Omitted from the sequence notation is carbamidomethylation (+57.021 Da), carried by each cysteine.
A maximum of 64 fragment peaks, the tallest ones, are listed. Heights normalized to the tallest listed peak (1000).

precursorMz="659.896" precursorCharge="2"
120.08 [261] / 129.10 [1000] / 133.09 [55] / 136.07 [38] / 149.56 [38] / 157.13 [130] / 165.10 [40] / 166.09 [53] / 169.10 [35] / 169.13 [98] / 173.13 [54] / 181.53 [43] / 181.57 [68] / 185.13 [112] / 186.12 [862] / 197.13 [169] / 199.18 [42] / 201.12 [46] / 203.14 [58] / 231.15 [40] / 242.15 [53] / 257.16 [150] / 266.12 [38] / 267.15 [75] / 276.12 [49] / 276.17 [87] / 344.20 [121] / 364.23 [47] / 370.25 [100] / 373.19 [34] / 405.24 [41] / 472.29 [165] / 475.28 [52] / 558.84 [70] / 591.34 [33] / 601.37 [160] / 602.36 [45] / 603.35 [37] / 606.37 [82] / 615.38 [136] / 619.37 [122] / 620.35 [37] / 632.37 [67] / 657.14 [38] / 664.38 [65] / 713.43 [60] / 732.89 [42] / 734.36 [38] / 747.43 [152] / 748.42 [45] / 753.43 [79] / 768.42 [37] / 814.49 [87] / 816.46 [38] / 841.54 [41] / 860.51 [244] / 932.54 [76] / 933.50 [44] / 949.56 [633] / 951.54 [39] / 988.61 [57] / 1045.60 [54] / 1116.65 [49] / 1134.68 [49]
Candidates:
1. LAGKPVFKFQLA - 99%
Formula: C65H103N15O14 | Theoretical neutral mass: 1317.7809 Da | Intensity explained: 38% | Bonds covered: 10 of 11 | Organism: Homo sapiens | Residues whose order the peaks leave open: P5-V6
Fragment assignments: 203.14 (y2 +LA), 606.37 (y5 +KFQ), 753.43 (y6 +F), 949.56 (y8 +PV), 475.28 (y8++), 1134.68 (y10 +GK), 603.35 (y11++ +A), 185.13 (b2 +LA), 242.15 (b3 +G), 370.25 (b4 +K), 713.43 (b7 +PVF), 841.54 (b8 +K), 988.61 (b9 +F), 1116.65 (b10 +Q), 558.84 (b10++), 615.38 (b11++ +L), 932.54 (y8-NH3), 157.13 (a2), 257.16 (AGK internal), 344.20 (PVF internal), 472.29 (KPVF internal), 619.37 (PVFKF internal), 120.08 (imm F)

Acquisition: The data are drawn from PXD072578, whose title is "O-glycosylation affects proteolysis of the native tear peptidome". The analysed material came from Homo sapiens. Recorded for this sample: material: tear fluid; extract: endogenous peptides (10 kDa filtrate). The peptides were not produced by a protease digestion step. Acquisition details: instrument Orbitrap Eclipse, fragmentation HCD.